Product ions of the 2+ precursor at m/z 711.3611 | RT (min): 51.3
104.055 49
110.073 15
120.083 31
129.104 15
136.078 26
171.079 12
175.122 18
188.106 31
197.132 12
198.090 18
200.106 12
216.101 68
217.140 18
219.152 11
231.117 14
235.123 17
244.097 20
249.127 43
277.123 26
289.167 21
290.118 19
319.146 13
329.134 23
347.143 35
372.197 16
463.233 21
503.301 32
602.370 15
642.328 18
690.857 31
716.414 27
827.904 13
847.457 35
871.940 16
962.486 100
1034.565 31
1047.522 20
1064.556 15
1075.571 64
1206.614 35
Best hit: NTMIDMNVTLGGR (confident)
PTMs: none | Molecular formula: C57H100N18O20S2 | Mass error: +19.2 ppm | Share of listed intensity explained: 55% | Cleavages seen: 9 of 12 | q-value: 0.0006 | Protein match: 2,3,4,5-tetrahydropyridine-2,6-dicarboxylate N-acetyltransferase (dapD, A0A1D2KYQ9) | Precursor neutral mass: 1420.708 Da | Residues the ladder does not order: N1-T2, T9-L10
Fragment assignments: 175.12 y1 +R, 289.17 y3 +GG, 503.30 y5 +TL, 602.37 y6 +V, 716.41 y7 +N, 847.46 y8 +M, 962.49 y9 +D, 1075.57 y10 +I, 1206.61 y11 +M, 216.10 b2 +NT, 347.14 b3 +M, 198.09 b2-H2O, 329.13 b3-H2O, 188.11 a2, 319.15 a3, 104.06 immonium M

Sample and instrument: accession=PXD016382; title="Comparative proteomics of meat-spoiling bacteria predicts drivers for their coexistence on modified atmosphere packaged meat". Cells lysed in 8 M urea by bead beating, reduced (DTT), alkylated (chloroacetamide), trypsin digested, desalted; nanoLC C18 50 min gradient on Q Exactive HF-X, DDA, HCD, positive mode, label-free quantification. Conditions of this sample: material: bacterial cells; medium: meat simulation medium; time: exponential growth phase. For digestion, trypsin was used. The instrument in this experiment was Q Exactive HF-X; ions were fragmented by HCD.